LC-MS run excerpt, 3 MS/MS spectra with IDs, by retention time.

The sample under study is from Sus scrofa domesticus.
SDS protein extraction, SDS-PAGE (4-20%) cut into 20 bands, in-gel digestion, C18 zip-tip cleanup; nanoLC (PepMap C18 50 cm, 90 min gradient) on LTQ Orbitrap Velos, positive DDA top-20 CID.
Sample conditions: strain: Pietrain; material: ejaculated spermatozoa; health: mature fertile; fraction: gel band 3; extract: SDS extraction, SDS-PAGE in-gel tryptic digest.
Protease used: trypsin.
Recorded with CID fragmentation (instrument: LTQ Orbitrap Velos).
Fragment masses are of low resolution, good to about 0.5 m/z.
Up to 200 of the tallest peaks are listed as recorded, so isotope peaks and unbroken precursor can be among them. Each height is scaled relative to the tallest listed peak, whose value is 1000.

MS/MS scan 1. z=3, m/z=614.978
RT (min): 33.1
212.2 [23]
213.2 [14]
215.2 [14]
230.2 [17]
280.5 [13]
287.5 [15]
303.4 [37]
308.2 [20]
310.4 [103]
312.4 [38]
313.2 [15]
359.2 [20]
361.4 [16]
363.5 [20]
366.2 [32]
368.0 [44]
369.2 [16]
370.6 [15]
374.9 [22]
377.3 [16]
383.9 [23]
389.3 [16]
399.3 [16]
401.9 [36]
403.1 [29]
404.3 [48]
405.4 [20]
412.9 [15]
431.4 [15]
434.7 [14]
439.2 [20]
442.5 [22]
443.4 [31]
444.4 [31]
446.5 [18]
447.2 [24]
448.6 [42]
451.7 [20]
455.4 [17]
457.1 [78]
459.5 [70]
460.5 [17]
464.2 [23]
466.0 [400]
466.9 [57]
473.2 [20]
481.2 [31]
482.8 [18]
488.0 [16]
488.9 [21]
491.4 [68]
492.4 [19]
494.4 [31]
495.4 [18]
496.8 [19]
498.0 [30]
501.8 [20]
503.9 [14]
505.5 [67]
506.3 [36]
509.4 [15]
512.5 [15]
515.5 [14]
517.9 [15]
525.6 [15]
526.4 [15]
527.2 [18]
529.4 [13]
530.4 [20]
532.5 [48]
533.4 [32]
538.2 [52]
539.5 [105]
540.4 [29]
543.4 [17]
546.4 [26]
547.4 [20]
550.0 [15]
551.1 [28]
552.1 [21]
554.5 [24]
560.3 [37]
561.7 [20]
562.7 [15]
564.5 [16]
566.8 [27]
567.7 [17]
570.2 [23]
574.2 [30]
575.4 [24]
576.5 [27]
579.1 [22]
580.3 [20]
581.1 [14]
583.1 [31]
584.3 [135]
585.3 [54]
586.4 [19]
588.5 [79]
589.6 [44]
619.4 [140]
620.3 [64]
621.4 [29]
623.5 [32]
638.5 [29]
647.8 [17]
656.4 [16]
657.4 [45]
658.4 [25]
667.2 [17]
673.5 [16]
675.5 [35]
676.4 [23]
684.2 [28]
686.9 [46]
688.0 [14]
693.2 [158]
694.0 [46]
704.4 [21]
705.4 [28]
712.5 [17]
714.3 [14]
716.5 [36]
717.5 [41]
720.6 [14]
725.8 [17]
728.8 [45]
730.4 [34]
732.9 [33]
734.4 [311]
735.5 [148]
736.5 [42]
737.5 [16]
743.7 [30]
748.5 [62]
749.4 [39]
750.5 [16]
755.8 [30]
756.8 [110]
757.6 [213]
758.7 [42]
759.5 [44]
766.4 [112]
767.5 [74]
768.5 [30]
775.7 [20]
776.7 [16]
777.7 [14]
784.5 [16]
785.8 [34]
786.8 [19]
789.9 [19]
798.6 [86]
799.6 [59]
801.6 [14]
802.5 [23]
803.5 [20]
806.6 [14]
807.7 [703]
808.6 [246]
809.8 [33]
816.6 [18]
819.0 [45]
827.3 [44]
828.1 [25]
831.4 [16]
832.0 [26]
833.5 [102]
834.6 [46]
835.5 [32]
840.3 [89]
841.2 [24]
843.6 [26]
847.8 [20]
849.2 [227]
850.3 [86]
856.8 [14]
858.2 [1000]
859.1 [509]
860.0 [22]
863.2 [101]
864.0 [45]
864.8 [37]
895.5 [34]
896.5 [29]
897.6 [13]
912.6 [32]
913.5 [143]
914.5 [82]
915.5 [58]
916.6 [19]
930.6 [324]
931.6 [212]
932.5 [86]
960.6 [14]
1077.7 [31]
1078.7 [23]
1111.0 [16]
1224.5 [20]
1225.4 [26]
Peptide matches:
#1 KTTGAFC[Carbamidomethyl]FPVDSQTRK: 99%
Elemental formula: C80H127N23O25S; Calculated monoisotopic mass: 1841.9094 Da; Matched intensity: 45%
Ion assignments:
m/z 212.2: b_2-H2O
m/z 310.4: y_5++
m/z 404.3: y_3
m/z 466.0: y_8++
m/z 539.5: y_9++
m/z 619.4: y_5
m/z 620.3: y_5 isotope
m/z 693.2: y_11++
m/z 734.4: y_6
m/z 735.5: y_6 isotope
m/z 756.8: y_13++
m/z 766.4: b_7
m/z 798.6: y_14-H2O++
m/z 807.7: y_14++
m/z 833.5: y_7
m/z 834.6: y_7 isotope
m/z 840.3: b_15-H2O++ or b_15-NH3++
m/z 849.2: b_15++ or y_15-H2O++
m/z 858.2: y_15++
m/z 913.5: b_8
m/z 914.5: b_8 isotope
m/z 930.6: y_8
m/z 931.6: y_8 isotope
m/z 1077.7: y_9
m/z 1078.7: y_9 isotope

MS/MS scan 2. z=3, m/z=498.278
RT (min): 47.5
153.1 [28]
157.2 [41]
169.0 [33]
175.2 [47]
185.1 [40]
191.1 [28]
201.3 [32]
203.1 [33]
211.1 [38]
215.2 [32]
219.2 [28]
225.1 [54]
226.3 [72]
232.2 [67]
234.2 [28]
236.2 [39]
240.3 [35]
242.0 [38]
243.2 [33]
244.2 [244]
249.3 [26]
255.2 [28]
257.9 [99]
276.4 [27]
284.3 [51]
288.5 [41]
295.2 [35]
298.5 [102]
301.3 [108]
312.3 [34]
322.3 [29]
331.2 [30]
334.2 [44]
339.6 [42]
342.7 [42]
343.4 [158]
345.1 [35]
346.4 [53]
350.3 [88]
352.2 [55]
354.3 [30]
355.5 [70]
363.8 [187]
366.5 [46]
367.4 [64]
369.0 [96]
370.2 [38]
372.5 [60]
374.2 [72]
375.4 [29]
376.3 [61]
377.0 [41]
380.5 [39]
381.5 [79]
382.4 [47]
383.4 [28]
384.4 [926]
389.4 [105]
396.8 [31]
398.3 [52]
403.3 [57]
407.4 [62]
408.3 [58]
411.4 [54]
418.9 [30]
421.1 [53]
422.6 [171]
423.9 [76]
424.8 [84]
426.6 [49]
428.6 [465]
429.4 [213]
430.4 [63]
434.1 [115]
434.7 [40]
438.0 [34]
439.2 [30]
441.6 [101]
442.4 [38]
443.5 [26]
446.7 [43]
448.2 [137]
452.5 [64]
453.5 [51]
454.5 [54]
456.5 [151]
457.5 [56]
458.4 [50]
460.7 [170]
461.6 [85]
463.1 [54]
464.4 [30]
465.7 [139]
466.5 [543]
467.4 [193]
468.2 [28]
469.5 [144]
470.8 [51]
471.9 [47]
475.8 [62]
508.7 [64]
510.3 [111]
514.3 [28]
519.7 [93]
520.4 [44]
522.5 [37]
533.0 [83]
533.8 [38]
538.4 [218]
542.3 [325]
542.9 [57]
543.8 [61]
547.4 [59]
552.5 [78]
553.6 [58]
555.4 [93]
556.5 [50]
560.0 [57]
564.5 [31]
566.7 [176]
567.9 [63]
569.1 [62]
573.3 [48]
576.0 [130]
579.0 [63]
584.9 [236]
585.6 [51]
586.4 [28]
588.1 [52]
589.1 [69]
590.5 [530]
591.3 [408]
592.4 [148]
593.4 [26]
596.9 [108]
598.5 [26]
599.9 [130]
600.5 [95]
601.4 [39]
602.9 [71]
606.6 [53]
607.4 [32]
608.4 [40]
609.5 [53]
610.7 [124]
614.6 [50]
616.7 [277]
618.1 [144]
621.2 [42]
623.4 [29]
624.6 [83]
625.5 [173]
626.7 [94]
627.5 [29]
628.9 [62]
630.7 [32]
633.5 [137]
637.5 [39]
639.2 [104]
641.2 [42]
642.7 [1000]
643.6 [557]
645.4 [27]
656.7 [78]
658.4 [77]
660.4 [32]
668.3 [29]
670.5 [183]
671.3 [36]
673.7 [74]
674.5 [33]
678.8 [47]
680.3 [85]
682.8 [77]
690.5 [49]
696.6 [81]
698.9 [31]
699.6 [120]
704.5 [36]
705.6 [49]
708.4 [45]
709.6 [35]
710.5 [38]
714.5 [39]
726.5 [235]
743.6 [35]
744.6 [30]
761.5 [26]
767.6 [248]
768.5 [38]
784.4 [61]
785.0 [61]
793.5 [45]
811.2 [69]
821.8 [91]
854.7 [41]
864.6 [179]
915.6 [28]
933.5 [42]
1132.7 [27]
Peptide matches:
#1 YHQIPSPDVLVPK: 99%
Elemental formula: C70H109N17O19; Calculated monoisotopic mass: 1491.8086 Da; Matched intensity: 20%
Ion assignments:
m/z 244.2: y_2
m/z 301.3: b_2
m/z 343.4: y_3
m/z 363.8: b_6++
m/z 384.4: y_7++
m/z 456.5: y_4
m/z 457.5: y_4 isotope
m/z 510.3: b_9-H2O++
m/z 533.0: y_10++
m/z 542.3: b_4
m/z 555.4: y_5
m/z 576.0: b_10++
m/z 596.9: y_11++
m/z 625.5: b_11++
m/z 670.5: y_6
m/z 671.3: y_6 isotope
m/z 726.5: b_6
m/z 767.6: y_7
m/z 768.5: y_7 isotope
m/z 854.7: y_8

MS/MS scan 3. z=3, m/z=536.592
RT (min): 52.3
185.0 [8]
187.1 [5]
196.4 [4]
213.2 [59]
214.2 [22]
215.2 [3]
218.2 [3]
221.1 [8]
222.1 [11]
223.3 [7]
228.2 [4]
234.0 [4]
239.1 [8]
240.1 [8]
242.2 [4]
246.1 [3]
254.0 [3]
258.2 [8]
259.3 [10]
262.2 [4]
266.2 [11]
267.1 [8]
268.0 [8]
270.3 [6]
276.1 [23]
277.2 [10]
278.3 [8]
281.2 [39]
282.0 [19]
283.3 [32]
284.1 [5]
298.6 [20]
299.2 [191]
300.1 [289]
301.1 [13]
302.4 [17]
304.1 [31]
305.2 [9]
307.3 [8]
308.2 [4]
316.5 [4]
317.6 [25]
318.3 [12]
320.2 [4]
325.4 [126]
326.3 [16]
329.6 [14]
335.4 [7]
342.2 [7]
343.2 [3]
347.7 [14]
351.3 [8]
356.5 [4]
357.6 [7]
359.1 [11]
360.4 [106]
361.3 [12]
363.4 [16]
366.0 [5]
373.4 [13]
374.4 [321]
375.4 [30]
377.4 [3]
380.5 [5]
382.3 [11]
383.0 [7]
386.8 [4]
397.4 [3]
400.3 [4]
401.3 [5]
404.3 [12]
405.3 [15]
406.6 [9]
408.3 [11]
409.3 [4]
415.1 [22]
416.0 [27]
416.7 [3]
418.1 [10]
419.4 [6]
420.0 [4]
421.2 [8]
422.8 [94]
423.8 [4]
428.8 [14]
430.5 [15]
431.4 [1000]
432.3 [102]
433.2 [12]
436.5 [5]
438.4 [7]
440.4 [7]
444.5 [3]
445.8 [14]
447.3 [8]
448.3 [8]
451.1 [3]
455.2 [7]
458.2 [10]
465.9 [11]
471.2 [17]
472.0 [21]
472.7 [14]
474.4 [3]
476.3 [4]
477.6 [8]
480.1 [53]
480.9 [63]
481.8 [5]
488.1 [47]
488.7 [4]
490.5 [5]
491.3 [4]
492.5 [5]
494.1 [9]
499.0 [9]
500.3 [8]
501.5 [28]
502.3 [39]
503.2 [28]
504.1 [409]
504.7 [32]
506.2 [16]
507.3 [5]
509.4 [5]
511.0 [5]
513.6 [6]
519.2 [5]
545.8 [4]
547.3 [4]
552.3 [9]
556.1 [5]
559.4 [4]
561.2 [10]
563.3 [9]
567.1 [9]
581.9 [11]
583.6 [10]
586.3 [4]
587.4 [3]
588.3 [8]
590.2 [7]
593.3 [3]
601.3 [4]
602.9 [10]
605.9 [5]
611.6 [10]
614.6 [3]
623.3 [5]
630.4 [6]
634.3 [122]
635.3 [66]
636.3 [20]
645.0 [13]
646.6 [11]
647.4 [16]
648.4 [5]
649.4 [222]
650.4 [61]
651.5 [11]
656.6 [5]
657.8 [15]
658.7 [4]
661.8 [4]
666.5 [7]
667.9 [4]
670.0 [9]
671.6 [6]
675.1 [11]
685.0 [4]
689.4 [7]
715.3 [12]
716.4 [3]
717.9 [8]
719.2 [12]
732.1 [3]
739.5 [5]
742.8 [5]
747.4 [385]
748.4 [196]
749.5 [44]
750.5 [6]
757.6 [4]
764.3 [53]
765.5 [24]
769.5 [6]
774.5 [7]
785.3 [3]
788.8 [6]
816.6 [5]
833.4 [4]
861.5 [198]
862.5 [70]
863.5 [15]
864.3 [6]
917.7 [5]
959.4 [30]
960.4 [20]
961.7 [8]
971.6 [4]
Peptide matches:
#1 C[Carbamidomethyl]RPGYLPDPFETR: 99%
Elemental formula: C71H106N20O21S; Calculated monoisotopic mass: 1606.7562 Da; Matched intensity: 59%
Ion assignments:
m/z 276.1: y_2
m/z 299.2: b_2-H2O
m/z 300.1: b_2-NH3
m/z 317.6: b_5++
m/z 325.4: y_5++
m/z 374.4: b_6++
m/z 422.8: b_7++
m/z 431.4: y_7++
m/z 634.3: b_5
m/z 635.3: b_5 isotope
m/z 649.4: y_5
m/z 650.4: y_5 isotope
m/z 747.4: b_6
m/z 748.4: b_6 isotope
m/z 764.3: y_6
m/z 765.5: y_6 isotope
m/z 861.5: y_7
m/z 862.5: y_7 isotope
m/z 959.4: b_8
m/z 960.4: b_8 isotope